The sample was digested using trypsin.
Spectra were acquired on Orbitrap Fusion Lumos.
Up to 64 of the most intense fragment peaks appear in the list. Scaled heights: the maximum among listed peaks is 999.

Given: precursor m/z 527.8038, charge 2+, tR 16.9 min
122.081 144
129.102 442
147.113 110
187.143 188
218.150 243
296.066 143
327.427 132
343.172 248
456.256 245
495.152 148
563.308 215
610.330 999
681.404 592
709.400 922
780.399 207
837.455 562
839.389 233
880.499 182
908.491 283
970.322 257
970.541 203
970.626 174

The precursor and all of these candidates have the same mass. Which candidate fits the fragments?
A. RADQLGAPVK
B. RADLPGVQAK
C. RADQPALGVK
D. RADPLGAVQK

Result: B, RADLPGVQAK. Matching the b and y ions to the spectrum gives 3 for A, 8 for B, 3 for C and 4 for D.

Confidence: 0.99
Explained peaks: y1 (147.113), y2 (218.150), b3 (343.172), b4 (456.256), b6 (610.330), b7 (709.400), b8 (837.455), b9 (908.491), y1-H2O (129.102), a7 (681.404), a9 (880.499)